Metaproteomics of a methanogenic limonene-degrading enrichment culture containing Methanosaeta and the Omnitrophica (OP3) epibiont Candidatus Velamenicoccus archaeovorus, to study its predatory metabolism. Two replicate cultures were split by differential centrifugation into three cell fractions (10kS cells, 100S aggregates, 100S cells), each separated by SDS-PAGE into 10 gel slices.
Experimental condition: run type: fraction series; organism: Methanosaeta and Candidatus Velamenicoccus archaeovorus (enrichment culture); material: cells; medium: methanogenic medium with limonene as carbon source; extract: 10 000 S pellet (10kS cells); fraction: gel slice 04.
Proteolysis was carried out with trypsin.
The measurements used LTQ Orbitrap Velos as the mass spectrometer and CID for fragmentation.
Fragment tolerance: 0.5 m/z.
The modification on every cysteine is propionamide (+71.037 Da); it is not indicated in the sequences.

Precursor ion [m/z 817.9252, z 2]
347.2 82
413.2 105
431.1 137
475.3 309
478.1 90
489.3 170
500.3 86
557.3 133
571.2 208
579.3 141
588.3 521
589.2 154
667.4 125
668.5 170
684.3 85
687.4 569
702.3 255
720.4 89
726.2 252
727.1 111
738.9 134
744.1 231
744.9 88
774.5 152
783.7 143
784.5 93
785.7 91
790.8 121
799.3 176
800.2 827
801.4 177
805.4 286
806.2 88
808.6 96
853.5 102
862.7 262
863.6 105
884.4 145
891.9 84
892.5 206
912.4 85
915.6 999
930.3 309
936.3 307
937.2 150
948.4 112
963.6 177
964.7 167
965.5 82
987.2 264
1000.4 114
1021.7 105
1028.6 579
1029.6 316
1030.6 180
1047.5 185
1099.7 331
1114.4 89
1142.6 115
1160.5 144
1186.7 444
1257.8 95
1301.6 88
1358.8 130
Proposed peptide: EM[Oxidation]TASAIDIVIQTAR - confident, 99%
Formula: C68H119N19O25S; Theoretical neutral mass: 1633.8345 Da; Mass error: +0.8 ppm; Explained intensity: 42%; Backbone bonds with an ion: 10 of 14; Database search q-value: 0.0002
Annotated peaks: 347.2 = y3+ | 431.1 = b4-H2O+ | 475.3 = y4+ | 579.3 = a6+ | 588.3 = y5+ | 687.4 = y6+ | 702.3 = b7-H2O+ | 720.4 = b7+ | 915.6 = y8+ | 948.4 = b9+ | 1028.6 = y9+ | 1029.6 = y9+ M+1 | 1047.5 = b10+ | 1099.7 = y10+ | 1142.6 = b11-H2O+ | 1186.7 = y11+ | 1257.8 = y12+ | 1358.8 = y13+